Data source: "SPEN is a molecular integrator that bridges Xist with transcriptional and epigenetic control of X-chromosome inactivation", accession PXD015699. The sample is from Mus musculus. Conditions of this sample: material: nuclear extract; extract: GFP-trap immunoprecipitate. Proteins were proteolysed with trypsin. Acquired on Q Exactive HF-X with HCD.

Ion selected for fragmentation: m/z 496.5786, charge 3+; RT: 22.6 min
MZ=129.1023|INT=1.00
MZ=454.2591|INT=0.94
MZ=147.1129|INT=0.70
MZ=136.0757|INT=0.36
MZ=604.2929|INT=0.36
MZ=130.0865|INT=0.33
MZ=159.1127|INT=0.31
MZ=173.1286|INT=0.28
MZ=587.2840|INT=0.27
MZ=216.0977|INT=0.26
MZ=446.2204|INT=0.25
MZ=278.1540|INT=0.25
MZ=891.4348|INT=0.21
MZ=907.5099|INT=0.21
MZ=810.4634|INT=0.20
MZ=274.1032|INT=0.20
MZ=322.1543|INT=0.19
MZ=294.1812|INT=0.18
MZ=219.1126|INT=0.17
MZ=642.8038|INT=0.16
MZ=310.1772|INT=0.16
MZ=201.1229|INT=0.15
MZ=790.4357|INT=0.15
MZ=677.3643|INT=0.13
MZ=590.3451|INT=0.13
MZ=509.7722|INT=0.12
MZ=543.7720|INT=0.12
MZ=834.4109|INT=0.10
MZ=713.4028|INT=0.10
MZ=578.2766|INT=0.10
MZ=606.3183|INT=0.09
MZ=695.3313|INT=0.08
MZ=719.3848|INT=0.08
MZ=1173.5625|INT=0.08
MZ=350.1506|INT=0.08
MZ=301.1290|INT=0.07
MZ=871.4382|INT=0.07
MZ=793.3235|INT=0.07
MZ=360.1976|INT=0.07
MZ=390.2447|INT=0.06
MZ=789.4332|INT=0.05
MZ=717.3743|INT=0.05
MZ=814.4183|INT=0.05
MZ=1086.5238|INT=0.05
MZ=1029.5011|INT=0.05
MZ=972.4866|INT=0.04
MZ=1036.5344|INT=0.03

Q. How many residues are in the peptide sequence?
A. Residue count: 15.

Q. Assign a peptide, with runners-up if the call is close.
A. VSQSGGTGHANPTFK - firm, 99%

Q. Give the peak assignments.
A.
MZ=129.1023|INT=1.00 [y1-H2O]
MZ=454.2591|INT=0.94 [?]
MZ=147.1129|INT=0.70 [y1]
MZ=136.0757|INT=0.36 [?]
MZ=604.2929|INT=0.36 [?]
MZ=130.0865|INT=0.33 [y1-NH3]
MZ=159.1127|INT=0.31 [a2]
MZ=173.1286|INT=0.28 [?]
MZ=587.2840|INT=0.27 [y12++]
MZ=216.0977|INT=0.26 [GGT internal]
MZ=446.2204|INT=0.25 [?]
MZ=278.1540|INT=0.25 [?]
MZ=891.4348|INT=0.21 [?]
MZ=907.5099|INT=0.21 [?]
MZ=810.4634|INT=0.20 [?]
MZ=274.1032|INT=0.20 [?]
MZ=322.1543|INT=0.19 [?]
MZ=294.1812|INT=0.18 [y2]
MZ=219.1126|INT=0.17 [?]
MZ=642.8038|INT=0.16 [y13-NH3++]
MZ=310.1772|INT=0.16 [?]
MZ=201.1229|INT=0.15 [?]
MZ=790.4357|INT=0.15 [?]
MZ=677.3643|INT=0.13 [y6]
MZ=590.3451|INT=0.13 [?]
MZ=509.7722|INT=0.12 [?]
MZ=543.7720|INT=0.12 [y11++]
MZ=834.4109|INT=0.10 [?]
MZ=713.4028|INT=0.10 [?]
MZ=578.2766|INT=0.10 [y12-H2O++]
MZ=606.3183|INT=0.09 [y5]
MZ=695.3313|INT=0.08 [?]
MZ=719.3848|INT=0.08 [?]
MZ=1173.5625|INT=0.08 [y12]
MZ=350.1506|INT=0.08 [?]
MZ=301.1290|INT=0.07 [?]
MZ=871.4382|INT=0.07 [y8]
MZ=793.3235|INT=0.07 [?]
MZ=360.1976|INT=0.07 [?]
MZ=390.2447|INT=0.06 [?]
MZ=789.4332|INT=0.05 [?]
MZ=717.3743|INT=0.05 [?]
MZ=814.4183|INT=0.05 [y7]
MZ=1086.5238|INT=0.05 [y11]
MZ=1029.5011|INT=0.05 [y10]
MZ=972.4866|INT=0.04 [y9]
MZ=1036.5344|INT=0.03 [?]

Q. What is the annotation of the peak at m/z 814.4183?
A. m/z 814.4183, ion y7, the last 7 residues (HANPTFK), charge 1+.

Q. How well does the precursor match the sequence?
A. The calculated m/z is 496.5794, so the error is -1.7 ppm.

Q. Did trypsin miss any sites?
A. Missed cleavages: none.